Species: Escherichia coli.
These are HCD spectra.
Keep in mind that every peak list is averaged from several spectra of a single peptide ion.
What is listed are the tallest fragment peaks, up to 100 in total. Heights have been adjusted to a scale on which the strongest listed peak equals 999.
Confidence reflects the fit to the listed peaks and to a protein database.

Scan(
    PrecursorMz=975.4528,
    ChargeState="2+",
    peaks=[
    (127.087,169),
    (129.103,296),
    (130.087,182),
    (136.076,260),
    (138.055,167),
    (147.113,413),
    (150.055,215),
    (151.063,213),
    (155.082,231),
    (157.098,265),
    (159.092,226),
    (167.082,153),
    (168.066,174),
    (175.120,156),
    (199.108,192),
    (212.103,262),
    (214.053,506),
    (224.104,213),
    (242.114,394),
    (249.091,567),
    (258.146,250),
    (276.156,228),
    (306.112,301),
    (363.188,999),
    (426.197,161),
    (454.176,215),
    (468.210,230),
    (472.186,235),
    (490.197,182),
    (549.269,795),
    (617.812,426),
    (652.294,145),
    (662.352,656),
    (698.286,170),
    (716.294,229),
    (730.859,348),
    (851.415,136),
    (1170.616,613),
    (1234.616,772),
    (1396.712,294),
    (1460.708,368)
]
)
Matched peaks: {"127.087": "internal GP-CO", "129.103": "y1-H2O", "130.087": "y1-NH3", "147.113": "y1", "155.082": "internal GP", "159.092": "imm W", "212.103": "internal PN", "242.114": "b3-CH4SO", "249.091": "b2", "258.146": "y2-H2O", "276.156": "y2", "306.112": "b3", "363.188": "y3", "426.197": "b5-CH4SO", "472.186": "b5-H2O", "490.197": "b5", "549.269": "y4", "617.812": "y10 2+", "652.294": "b7-CH4SO", "662.352": "y5", "698.286": "b7-H2O", "716.294": "b7", "730.859": "y12 2+", "851.415": "y15 2+", "1170.616": "y10-CH4SO", "1234.616": "y10", "1396.712": "y12-CH4SO", "1460.708": "y12"}
Interpretation: TM[Oxidation]GPSPEPNM[Oxidation]TILWSEK
P(correct): 99%
Alternative assignments: none in contention
Mods: oxidation on M2 and oxidation on M10
Cleavages seen: 9 of 16
Protein match: Formate acetyltransferase 1 (pflB, P09373)
Protein positions: 363-379
Organism: Escherichia coli
Residues the ladder does not order: T1-M2, P4-S5, P6-E7, P8-I12